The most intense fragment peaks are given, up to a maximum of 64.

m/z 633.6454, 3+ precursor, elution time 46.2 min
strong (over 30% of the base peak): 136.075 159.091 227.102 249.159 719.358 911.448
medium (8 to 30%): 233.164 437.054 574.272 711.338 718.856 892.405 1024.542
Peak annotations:
| m/z | ion |
|---|---|
| 136.08 | imm(Y) |
| 159.09 | imm(W) |
| 227.10 | internal PE |
| 249.16 | a2 |
| 574.27 | y4 |
| 711.34 | y5 |
| 718.86 | y11^2+ |
| 719.36 | y11^2+ isotope |
| 911.45 | y7 |
| 1024.54 | y8 |
Best match: YLADPEWLSIHHFDR (probable)
Mods: none | Elemental formula: C89H123N23O24 | Calculated mass: 1897.9111 Da | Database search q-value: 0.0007 | Residues the ladder does not order: Y1-D4, P5-W7, S9-I10, H12-R15

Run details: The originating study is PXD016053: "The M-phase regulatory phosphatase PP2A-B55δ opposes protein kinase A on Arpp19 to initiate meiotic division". Species: Xenopus laevis. Proteins were digested with trypsin. Instrument = Q Exactive Plus.